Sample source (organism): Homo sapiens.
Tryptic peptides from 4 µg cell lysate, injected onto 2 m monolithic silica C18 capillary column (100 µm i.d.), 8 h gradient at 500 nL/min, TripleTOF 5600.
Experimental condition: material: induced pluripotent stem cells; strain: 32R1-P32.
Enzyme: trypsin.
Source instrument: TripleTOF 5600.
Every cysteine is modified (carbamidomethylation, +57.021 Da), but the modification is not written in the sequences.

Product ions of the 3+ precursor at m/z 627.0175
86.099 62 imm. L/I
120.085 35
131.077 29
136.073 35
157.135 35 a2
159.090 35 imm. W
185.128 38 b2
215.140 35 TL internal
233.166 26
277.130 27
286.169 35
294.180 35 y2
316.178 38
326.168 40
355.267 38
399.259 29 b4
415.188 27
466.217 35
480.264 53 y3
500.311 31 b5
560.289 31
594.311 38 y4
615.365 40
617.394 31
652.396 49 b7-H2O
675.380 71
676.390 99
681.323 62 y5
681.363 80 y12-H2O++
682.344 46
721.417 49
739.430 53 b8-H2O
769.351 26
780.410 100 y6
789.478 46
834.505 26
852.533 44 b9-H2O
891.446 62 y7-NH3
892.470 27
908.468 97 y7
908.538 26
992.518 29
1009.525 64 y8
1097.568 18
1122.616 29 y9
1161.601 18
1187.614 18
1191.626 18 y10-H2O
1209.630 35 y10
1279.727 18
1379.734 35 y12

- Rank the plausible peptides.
  LATLTGLSLTQVSNWFK - almost certain

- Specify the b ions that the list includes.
  b2, b4 and b5.